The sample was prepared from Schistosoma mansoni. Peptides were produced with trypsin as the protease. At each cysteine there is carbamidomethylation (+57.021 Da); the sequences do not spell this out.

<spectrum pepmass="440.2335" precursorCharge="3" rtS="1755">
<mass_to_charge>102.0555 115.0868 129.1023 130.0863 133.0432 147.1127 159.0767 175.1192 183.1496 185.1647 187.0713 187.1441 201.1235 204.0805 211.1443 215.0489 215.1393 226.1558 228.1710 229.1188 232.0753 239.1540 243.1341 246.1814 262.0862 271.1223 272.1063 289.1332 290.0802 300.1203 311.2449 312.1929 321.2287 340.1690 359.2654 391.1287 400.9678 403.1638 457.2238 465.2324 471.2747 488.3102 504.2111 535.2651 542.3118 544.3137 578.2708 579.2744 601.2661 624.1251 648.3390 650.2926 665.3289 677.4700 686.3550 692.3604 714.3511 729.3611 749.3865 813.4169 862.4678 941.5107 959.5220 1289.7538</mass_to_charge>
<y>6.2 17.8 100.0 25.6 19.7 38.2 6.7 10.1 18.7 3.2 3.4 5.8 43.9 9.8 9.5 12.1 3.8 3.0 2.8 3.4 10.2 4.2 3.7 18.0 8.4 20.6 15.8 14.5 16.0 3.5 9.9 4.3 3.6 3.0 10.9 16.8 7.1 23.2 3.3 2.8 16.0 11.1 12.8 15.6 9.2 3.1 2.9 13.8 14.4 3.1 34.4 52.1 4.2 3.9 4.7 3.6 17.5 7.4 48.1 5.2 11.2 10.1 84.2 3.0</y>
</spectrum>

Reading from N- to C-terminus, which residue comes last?
Lysine, i.e. K.

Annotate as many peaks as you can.
147.11 is y1+ +K | 246.18 is y2+ +V | 359.27 is y3+ +I | 488.31 is y4+ +E | 648.34 is y5+ +C | 749.39 is y6+ +T | 862.47 is y7+ +I | 959.52 is y8+ +P | 544.31 is y9++ +K | 232.08 is b2+ +AC | 457.22 is b4+ +KP | 129.10 is y1-H2O+ | 130.09 is y1-NH3+ | 228.17 is y2-H2O+ | 941.51 is y8-H2O+ | 204.08 is a2+ | 312.19 is int. PIT | 391.13 is int. TCE | 403.16 is int. CEI | 504.21 is int. ITCE | 601.27 is int. PITCE | 714.35 is int. PITCEI | 102.06 is imm(E) | 133.04 is imm(C(cam))

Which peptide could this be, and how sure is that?
ACKPITCEIVK
Reliability: 99%

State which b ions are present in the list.
b2 and b4.

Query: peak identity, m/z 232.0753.
The peak at m/z 232.0753 comes from b2+, that is, the first 2 residues (AC), charge 1+.